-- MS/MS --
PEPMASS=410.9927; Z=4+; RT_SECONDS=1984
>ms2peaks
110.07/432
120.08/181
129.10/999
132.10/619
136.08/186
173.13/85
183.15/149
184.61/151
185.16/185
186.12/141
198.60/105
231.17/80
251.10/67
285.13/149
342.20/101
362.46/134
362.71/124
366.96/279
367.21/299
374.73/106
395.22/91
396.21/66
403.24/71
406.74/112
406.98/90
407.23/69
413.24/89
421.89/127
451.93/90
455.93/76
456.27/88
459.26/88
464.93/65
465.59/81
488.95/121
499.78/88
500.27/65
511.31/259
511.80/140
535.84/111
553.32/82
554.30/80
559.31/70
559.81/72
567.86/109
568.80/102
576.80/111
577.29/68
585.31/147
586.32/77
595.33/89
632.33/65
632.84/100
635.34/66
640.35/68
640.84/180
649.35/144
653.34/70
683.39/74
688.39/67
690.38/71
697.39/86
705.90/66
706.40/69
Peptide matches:
1. KFHGTVKAENGKLVI [firm, 99%]
Mods: none
Chemical formula: C75H125N21O20
Calculated mass: 1639.9410 Da
Error: +0.4 ppm
Bonds covered: 7 of 14
Neutral mass: 1639.942 Da
Residues whose order the peaks leave open: K1-F2, H3-T5, V6-E9, N10-G11
Explained peaks: 110.07 is H immonium | 120.08 is F immonium | 132.10 is y1 | 198.60 is b3-NH3^2 | 231.17 is y2 | 395.22 is b3-H2O | 396.21 is b3-NH3 | 406.74 is prec-NH3^4 | 413.24 is y8-H2O^2 | 455.93 is y13^3 | 499.78 is b9^2 | 535.84 is y10^2 | 576.80 is b11-NH3^2 | 585.31 is b11^2 | 640.35 is b12-H2O^2 | 640.84 is b12-NH3^2 | 649.35 is b12^2 | 653.34 is b6-NH3 | 683.39 is y13^2 | 697.39 is b13-NH3^2 | 705.90 is b13^2 | 706.40 is b13^2 isotope

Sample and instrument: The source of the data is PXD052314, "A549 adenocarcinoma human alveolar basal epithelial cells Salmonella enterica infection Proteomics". Organisms in this study: Escherichia coli and Homo sapiens. Protease: none. Which instrument and fragmentation? Orbitrap Exploris 480 and HCD.